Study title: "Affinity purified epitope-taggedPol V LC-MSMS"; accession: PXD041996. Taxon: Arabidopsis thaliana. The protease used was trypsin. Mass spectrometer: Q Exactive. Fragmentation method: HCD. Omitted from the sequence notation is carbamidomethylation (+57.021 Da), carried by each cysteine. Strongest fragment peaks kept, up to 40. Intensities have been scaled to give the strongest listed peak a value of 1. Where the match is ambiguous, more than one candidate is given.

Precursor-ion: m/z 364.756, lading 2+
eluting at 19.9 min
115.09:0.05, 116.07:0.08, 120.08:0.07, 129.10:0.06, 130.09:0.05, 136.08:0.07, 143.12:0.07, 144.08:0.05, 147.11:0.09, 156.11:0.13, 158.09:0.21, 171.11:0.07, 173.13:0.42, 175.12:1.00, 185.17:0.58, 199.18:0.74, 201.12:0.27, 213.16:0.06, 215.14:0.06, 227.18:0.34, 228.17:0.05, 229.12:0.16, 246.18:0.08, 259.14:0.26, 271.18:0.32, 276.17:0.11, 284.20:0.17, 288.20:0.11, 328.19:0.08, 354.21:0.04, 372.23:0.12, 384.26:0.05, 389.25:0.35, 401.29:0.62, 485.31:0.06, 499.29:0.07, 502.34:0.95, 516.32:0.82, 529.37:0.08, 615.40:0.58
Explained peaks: y1 = 147.11; y4 = 389.25; y5 = 502.34; b2 = 227.18; y1-H2O = 129.10; y1-NH3 = 130.09; y4-NH3 = 372.23; y5-NH3 = 485.31; a2 = 199.18
First choice: LLLKGGK [85%]; else other [15%]
Modifications: none; Elemental formula: C34H65N9O8; Monoisotopic mass: 727.4956 Da; Bonds covered: 3 of 6; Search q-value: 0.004; Observed mass: 727.497 Da; Stretches of unproven order: K4-G6